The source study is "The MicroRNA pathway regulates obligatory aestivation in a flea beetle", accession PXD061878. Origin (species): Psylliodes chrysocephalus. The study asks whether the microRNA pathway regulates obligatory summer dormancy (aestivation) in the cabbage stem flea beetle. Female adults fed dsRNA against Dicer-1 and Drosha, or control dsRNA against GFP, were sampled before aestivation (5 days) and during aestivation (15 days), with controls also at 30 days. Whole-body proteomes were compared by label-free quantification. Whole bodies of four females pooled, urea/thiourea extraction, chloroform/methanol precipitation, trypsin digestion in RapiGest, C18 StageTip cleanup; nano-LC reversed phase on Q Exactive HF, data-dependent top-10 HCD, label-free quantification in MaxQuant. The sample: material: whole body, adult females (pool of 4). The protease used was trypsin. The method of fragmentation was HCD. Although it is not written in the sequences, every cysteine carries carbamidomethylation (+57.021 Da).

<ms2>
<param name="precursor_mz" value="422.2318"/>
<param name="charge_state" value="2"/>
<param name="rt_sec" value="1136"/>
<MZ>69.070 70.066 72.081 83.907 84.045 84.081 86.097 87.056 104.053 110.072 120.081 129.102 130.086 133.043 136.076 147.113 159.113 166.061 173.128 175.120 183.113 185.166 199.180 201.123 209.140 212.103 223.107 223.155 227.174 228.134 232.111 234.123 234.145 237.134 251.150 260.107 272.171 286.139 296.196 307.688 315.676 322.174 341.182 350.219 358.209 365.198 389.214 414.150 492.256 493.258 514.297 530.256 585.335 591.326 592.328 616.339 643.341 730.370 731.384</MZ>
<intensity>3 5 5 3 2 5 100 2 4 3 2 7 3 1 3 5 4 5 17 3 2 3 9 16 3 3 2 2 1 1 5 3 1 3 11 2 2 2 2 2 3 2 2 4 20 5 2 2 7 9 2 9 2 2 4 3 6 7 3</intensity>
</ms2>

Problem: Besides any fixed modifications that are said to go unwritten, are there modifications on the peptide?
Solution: Nope.

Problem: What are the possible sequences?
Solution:
* ISIGDPNK	near certain

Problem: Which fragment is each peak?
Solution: 70.066 -> Imm-P, 84.081 -> Imm-K-NH3, 86.097 -> Imm-L/I, 87.056 -> Imm-N, 129.102 -> y1-H2O, 130.086 -> y1-NH3, 147.113 -> y1, 173.128 -> a2, 183.113 -> b2-H2O, 201.123 -> b2, 212.103 -> PN internal, 286.139 -> IGD internal, 296.196 -> b3-H2O, 322.174 -> y6++, 341.182 -> y3-NH3, 358.209 -> y3, 530.256 -> y5, 643.341 -> y6, 730.370 -> y7